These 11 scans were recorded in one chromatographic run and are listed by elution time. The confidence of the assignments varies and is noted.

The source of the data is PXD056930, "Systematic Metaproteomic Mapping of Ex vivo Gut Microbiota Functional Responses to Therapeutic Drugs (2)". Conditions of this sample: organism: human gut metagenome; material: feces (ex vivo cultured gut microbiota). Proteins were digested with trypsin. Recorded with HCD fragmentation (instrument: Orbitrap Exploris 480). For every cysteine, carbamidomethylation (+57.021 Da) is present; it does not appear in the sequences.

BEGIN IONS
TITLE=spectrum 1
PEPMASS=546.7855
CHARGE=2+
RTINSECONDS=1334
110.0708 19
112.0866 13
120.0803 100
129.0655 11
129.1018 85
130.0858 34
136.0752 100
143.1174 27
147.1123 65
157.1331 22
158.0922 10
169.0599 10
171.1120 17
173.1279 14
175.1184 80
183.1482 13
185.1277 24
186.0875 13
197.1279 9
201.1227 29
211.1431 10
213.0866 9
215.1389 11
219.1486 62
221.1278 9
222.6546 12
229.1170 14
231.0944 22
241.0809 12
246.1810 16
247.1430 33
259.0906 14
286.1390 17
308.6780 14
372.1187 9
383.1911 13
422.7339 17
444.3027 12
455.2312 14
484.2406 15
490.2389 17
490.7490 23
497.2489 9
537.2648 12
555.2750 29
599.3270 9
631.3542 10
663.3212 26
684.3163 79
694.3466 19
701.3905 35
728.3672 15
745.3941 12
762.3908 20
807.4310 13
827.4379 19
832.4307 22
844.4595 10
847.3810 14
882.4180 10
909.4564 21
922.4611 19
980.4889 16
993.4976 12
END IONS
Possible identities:
  VADLFDKER - 0.98
Peak assignments:
Imm-R-NH3 112.09
Imm-F 120.08
a2 143.12
y1-NH3 158.09
b2 171.11
y1 175.12
b3 286.14
y8²⁺ 497.25
y5 694.35
y6 807.43
y7 922.46
y8 993.50

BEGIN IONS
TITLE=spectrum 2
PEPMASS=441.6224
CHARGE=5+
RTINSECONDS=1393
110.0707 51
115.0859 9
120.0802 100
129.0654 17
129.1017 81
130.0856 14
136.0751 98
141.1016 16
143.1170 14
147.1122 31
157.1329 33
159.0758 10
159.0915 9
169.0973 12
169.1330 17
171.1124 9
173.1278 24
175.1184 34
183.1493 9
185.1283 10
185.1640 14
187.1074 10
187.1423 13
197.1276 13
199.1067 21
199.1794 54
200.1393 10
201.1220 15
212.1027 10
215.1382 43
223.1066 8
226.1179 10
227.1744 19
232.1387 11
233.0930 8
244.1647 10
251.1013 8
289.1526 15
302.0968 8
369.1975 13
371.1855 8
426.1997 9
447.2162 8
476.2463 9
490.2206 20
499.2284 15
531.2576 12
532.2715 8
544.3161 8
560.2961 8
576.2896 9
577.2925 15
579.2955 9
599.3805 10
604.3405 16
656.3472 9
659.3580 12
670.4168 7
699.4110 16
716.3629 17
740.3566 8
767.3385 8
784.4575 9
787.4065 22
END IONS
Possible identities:
  LLTGIHNEDTIEQYHAHGR - 0.90
Peak assignments:
Imm-H 110.07
Imm-Y 136.08
y1 175.12
a2 199.18
b2 227.17
y2 232.14
y5²⁺ 289.15
y3 369.20
y7-NH3²⁺ 426.20
y8-H2O²⁺ 490.22
y8²⁺ 499.23
y5 577.29
y6 740.36

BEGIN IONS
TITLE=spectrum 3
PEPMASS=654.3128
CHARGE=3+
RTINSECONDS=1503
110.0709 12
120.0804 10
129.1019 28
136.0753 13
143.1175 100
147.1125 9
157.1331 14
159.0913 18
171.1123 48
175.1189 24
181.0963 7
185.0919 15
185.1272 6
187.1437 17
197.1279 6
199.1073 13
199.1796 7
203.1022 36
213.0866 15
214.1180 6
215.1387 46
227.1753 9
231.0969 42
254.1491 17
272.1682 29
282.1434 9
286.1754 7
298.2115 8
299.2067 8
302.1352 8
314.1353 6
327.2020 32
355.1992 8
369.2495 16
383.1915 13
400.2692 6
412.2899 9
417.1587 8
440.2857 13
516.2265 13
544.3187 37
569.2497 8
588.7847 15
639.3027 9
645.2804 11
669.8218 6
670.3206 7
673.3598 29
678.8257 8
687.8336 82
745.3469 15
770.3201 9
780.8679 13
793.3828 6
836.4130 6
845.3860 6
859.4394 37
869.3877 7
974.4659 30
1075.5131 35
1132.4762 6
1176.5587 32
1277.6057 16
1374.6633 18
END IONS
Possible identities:
  GLTEADPTTTDWEGSKPR - 0.99
Peak assignments:
a2 143.12
Imm-W 159.09
b2 171.11
y1 175.12
int(PT-H2O) 181.10
int(DP-CO) 185.09
int(LT-CO) 187.14
int(LT-H2O) 197.13
int(PT) 199.11
int(TT) 203.10
int(DP) 213.09
int(LT) 215.14
int(TE) 231.10
b3-H2O 254.15
y2 272.17
int(TEA) 302.14
int(DPT) 314.14
b4-H2O 383.19
y3 400.27
int(TEAD) 417.16
int(PTTTD) 516.23
y5 544.32
b6-H2O 569.25
y10²⁺ 588.78
y11²⁺ 639.30
y6 673.36
y12-H2O²⁺ 678.83
y12²⁺ 687.83
y13²⁺ 745.35
y14²⁺ 780.87
b16²⁺ 845.39
y7 859.44
y8 974.47
y9 1075.51
y10 1176.56
y11 1277.61
y12 1374.66

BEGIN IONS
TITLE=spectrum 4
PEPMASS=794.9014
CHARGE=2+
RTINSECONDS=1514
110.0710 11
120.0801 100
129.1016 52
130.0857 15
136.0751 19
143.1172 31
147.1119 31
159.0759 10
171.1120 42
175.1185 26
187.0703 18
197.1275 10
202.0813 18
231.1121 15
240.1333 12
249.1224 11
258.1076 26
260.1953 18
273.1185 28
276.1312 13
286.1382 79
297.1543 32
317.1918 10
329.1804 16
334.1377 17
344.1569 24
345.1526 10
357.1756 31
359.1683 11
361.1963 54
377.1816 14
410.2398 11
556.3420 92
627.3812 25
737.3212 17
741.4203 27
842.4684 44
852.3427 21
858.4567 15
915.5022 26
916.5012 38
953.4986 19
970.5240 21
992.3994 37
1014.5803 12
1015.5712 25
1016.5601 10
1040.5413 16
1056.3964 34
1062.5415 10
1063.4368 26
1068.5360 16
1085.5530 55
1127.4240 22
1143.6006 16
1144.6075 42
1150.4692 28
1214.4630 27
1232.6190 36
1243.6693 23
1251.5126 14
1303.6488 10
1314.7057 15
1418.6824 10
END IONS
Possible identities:
  VADAFDQTNAPAQIK - 0.99
Peak assignments:
Imm-F 120.08
y1-H2O 129.10
y1-NH3 130.09
a2 143.12
y1 147.11
int(AD-CO) 159.08
b2 171.11
int(AD) 187.07
int(APA) 240.13
int(ADA) 258.11
y2 260.20
b3 286.14
int(PAQ) 297.15
a4 329.18
int(DAF) 334.14
int(QTN) 344.16
b4 357.18
int(PAQI) 410.24
y5 556.34
y6 627.38
y7 741.42
y8 842.47
y9-NH3 953.50
y9 970.52
y10 1085.55
y11 1232.62
y12 1303.65
y13 1418.68

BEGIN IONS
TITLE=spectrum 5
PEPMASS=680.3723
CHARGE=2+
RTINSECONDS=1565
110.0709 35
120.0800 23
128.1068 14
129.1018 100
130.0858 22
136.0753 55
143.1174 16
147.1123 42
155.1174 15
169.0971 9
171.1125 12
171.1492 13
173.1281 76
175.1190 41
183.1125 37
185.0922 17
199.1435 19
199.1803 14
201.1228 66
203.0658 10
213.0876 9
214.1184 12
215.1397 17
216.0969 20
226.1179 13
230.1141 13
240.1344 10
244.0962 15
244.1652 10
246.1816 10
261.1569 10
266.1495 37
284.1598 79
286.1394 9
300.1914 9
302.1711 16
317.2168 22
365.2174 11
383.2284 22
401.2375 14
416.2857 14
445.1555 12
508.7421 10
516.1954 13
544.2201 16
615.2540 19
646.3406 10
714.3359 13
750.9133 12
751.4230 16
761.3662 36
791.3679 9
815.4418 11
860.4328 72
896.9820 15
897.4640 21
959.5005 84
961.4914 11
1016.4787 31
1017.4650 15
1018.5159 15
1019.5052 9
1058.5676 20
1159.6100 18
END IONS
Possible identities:
  VTTVVVDDDVAVK - 0.99
Peak assignments:
y1-H2O 129.10
y1-NH3 130.09
int(VA-CO) 143.12
y1 147.11
int(VA) 171.11
int(VV-CO) 171.15
a2 173.13
b2-H2O 183.11
int(VV) 199.14
b2 201.12
y2 246.18
b3-H2O 284.16
int(DVA) 286.14
y3-NH3 300.19
b3 302.17
y3 317.22
b4-H2O 383.23
b4 401.24
y4 416.29
int(VDDD) 445.16
y6 646.34
y7 761.37
y8 860.43
y9 959.50
y10 1058.57
y11 1159.61

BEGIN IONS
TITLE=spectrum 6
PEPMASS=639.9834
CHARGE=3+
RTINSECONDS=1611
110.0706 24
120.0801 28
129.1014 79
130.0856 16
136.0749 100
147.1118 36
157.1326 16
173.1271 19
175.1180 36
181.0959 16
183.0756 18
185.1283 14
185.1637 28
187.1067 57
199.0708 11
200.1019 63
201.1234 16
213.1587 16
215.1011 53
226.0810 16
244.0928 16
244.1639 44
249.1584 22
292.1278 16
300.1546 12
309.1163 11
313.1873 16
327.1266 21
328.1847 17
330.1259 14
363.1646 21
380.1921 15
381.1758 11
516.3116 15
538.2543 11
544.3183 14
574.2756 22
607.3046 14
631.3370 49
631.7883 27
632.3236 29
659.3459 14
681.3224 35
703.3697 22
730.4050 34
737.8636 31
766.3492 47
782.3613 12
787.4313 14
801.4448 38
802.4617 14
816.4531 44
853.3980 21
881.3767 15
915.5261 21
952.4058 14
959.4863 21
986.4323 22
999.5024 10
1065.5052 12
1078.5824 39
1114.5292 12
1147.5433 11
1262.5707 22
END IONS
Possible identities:
  ENTVIVDGMGDKDAIANR - 0.99
Peak assignments:
y1 175.12
b2-H2O 226.08
b2 244.09
b3-H2O 327.13
y5 544.32
y11²⁺ 574.28
y12²⁺ 631.79
y6 659.35
y13²⁺ 681.32
y14²⁺ 737.86
y7 787.43
y9 959.49
y11 1147.54
y12 1262.57
Probably co-isolated: VDDM[Oxidation]AVDLVER (2+, m/z 639.30): b2 215.10, b3 330.13, y4 516.31, y5 631.34, y6 730.41, y7 801.44

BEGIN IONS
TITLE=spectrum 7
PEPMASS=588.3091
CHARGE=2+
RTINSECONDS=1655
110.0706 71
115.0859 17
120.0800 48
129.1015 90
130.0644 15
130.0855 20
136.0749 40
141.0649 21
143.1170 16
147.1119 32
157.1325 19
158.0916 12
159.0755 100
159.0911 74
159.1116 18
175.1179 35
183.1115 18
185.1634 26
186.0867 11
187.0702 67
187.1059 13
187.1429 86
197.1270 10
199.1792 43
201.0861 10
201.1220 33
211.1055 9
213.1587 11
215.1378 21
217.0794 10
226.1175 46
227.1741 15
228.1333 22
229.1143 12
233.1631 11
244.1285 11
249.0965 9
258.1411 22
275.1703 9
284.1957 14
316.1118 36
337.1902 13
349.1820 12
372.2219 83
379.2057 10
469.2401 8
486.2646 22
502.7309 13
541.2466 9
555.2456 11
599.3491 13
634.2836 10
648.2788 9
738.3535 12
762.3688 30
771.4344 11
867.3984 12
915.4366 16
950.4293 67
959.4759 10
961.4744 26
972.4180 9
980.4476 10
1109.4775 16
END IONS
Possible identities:
  TISELEDVAAK - 0.60
Peak assignments:
y1-H2O 129.10
y1-NH3 130.09
y1 147.11
a2 187.14
b2-H2O 197.13
y2-NH3 201.12
b2 215.14
y5-NH3 486.26
y9 961.47
Probably co-isolated: DAEVDDKAQHWVSSGELNPQK (4+, m/z 589.03): b2 187.07, y2 275.17, b3 316.11, y3 372.22, y5 599.35, y9 959.48

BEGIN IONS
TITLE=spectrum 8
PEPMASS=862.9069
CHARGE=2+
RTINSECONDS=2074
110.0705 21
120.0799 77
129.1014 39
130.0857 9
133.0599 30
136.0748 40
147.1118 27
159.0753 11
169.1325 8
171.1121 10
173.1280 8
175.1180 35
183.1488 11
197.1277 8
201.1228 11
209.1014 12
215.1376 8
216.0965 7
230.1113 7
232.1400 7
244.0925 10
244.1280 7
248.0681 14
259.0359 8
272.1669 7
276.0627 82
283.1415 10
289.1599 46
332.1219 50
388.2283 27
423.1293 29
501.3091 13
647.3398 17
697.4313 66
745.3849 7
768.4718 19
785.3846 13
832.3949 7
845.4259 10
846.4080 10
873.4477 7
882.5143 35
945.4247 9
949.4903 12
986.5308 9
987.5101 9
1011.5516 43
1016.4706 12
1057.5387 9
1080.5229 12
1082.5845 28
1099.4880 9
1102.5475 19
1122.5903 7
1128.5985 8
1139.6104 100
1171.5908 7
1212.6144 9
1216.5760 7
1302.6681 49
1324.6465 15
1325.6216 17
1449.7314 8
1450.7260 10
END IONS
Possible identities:
  DCFYGAENAPVIVGGR - 0.99
Peak assignments:
Imm-F 120.08
Imm-Y 136.07
int(PV-CO) 169.13
y1 175.12
int(PV) 197.13
int(EN-CO) 216.10
y2 232.14
int(EN) 244.09
a2 248.07
b2 276.06
y3 289.16
y4 388.23
b3 423.13
y5 501.31
y7 697.43
y8 768.47
y9 882.51
y10 1011.55
y11 1082.58
y12-NH3 1122.59
y12 1139.61
y13 1302.67
y14 1449.73
y14 iso1 1450.73

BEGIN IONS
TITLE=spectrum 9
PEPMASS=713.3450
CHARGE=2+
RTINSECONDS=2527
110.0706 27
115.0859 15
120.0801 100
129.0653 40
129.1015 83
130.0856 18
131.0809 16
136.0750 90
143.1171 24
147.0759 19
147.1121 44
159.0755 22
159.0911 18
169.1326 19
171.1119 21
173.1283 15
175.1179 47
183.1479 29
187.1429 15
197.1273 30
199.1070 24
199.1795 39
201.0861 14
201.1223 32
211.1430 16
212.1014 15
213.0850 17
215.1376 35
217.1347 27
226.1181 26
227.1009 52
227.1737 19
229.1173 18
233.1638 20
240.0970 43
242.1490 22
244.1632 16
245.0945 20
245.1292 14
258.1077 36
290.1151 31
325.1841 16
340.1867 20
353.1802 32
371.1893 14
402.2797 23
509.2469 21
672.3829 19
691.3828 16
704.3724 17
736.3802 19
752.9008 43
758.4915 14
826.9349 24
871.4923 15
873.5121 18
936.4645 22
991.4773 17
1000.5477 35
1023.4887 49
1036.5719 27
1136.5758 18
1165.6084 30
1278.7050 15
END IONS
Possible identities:
  SAMLSNMACSLIK - 0.90
Peak assignments:
y1-H2O 129.10
y1-NH3 130.09
a2 131.08
y1 147.11
b2 159.08
b3 290.12
y6 691.38
y8 936.46
y9 1023.49
y10 1136.58
Probably co-isolated: EQLIFPEIEYDKIDKVR (3+, m/z 712.38): y1 175.12, b2 258.11, b3 371.19, y3 402.28, y7 873.51, y8 1036.57, y9 1165.61, y10 1278.71

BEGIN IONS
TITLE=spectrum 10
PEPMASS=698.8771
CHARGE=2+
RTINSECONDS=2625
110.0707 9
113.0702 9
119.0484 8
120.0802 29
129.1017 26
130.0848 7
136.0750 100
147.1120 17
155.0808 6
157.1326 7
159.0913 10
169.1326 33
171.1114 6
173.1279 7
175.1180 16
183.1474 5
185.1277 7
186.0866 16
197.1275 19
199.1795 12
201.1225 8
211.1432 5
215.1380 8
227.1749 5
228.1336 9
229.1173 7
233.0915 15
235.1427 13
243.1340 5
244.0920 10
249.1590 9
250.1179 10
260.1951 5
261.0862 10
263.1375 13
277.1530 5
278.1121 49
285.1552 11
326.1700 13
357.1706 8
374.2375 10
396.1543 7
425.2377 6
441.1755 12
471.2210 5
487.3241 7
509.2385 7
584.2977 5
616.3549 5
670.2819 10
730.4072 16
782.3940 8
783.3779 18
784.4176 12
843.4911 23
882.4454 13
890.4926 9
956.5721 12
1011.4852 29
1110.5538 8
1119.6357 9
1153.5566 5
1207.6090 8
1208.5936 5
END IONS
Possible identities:
  YNYLINELNIK - 0.99
Peak assignments:
y1-H2O 129.10
y1-NH3 130.08
Imm-Y 136.08
y1 147.11
a2 250.12
y2 260.20
b2-NH3 261.09
b2 278.11
y3 374.24
b3 441.18
int(NELN) 471.22
y4 487.32
y6 730.41
y7 843.49
y8 956.57
y9 1119.64

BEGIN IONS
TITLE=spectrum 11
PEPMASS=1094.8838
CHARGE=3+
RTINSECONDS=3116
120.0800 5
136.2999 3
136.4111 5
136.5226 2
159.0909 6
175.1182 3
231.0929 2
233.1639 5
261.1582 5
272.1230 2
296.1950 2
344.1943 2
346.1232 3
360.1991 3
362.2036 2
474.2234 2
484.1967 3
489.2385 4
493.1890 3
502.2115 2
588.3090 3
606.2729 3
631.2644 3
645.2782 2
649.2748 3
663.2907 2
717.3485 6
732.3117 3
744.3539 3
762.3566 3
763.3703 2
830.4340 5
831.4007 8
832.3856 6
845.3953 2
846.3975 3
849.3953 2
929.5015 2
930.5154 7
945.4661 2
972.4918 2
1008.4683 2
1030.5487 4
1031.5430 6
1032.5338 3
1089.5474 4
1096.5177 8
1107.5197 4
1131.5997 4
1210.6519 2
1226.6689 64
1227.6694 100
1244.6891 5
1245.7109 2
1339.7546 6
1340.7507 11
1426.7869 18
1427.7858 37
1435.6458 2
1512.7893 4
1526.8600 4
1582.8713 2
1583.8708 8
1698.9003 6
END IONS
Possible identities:
  SSLGAVQNRLEHTINNLDNVVENTTTAESR - 0.60
Peak assignments:
y1 175.12
y17²⁺ 945.47
y9 1008.47
y10 1107.52
y13 1435.65
Probably co-isolated: IFTEDGVSIPVTVIEVEANR (2+, m/z 1094.58): b2 261.16, y3 360.20, b3 362.20, y4 489.24, y5 588.31, b5 606.27, b6 663.29, y6 717.35, y7 830.43, b8 849.40, y8 929.50, y9 1030.55, y11 1226.67, y12 1339.75, y13 1426.79, y15 1582.87